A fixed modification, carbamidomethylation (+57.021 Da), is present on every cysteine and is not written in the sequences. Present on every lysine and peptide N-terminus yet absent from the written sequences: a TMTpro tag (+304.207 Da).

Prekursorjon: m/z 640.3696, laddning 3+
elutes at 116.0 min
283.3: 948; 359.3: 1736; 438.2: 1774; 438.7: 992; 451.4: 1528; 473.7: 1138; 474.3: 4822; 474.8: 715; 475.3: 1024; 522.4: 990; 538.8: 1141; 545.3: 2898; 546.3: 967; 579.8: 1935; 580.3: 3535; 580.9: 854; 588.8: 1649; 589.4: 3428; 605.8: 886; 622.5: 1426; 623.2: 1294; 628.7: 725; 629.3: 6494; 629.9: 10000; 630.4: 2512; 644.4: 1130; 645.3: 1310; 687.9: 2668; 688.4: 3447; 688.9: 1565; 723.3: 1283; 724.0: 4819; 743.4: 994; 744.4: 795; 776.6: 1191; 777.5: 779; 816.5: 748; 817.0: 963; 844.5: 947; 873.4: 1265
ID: MLINVAETVVADALR
Certainty: high
Mods: only the fixed ones
Formula: C78[13C]7H148N20[15N]2O25S
Theoretical neutral mass: 1918.0882 Da
Matched intensity: 34%
Cleavages seen: 9 of 14
Protein's organism: Streptomyces formicae
Matched peaks:
283.3: 948 <?>; 359.3: 1736 <y3>; 438.2: 1774 <?>; 438.7: 992 <?>; 451.4: 1528 <?>; 473.7: 1138 <?>; 474.3: 4822 <y4>; 474.8: 715 <?>; 475.3: 1024 <?>; 522.4: 990 <?>; 538.8: 1141 <?>; 545.3: 2898 <y5>; 546.3: 967 <y5 isotope>; 579.8: 1935 <?>; 580.3: 3535 <?>; 580.9: 854 <?>; 588.8: 1649 <b8++>; 589.4: 3428 <?>; 605.8: 886 <?>; 622.5: 1426 <?>; 623.2: 1294 <?>; 628.7: 725 <?>; 629.3: 6494 <y12++>; 629.9: 10000 <?>; 630.4: 2512 <?>; 644.4: 1130 <y6>; 645.3: 1310 <?>; 687.9: 2668 <b10++>; 688.4: 3447 <?>; 688.9: 1565 <?>; 723.3: 1283 <?>; 724.0: 4819 <?>; 743.4: 994 <y7>; 744.4: 795 <?>; 776.6: 1191 <b4>; 777.5: 779 <b4 isotope>; 816.5: 748 <b13++>; 817.0: 963 <?>; 844.5: 947 <y8>; 873.4: 1265 <?>

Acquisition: Derived from Streptomyces formicae. Protein digestion was performed with trypsin. Acquired on Orbitrap Eclipse with CID. Fragment masses are of low resolution, good to about 0.5 m/z.